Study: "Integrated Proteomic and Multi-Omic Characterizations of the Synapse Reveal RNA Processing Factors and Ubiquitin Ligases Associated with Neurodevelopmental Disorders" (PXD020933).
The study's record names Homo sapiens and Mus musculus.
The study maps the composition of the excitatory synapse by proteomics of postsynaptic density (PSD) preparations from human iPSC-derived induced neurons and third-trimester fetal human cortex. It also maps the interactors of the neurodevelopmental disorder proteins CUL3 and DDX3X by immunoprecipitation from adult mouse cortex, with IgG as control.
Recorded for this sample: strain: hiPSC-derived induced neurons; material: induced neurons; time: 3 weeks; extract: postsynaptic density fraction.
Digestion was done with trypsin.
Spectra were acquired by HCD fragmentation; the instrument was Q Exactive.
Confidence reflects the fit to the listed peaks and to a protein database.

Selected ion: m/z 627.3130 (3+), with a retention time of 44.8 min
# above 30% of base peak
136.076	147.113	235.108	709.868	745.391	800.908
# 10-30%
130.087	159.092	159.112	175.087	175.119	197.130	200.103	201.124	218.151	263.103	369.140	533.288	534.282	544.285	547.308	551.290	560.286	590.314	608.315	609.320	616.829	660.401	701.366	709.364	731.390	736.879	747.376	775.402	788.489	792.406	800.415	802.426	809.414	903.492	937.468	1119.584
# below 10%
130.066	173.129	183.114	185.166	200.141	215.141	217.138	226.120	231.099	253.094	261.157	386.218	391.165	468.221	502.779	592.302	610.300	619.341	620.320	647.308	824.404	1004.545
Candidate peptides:
1) DFQAWLDTKKEEQNK - secure
Mods: none
Error: +3.2 ppm
Intensity explained: 50%
Bond coverage: 11 of 14
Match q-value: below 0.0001
Species: Homo sapiens
Observed mass: 1878.917 Da
Residues the ladder does not order: D1-F2, E11-Q13
Assignments:
  147.113 y1 +K
  261.157 y2 +N
  647.308 y5 +EEQ
  775.402 y6 +K
  903.492 y7 +K
  1004.545 y8 +T
  502.779 y8²⁺
  1119.584 y9 +D
  560.286 y9²⁺
  616.829 y10²⁺ +L
  709.868 y11²⁺ +W
  745.391 y12²⁺ +A
  809.414 y13²⁺ +Q
  263.103 b2 +DF
  391.165 b3 +Q
  130.087 y1-NH3
  551.290 y9-H2O²⁺
  701.366 y11-NH3²⁺
  736.879 y12-NH3²⁺
  800.415 y13-H2O²⁺
  800.908 y13-NH3²⁺
  608.315 b10-H2O²⁺
  235.108 a2
  200.103 internal QA
  159.092 imm. W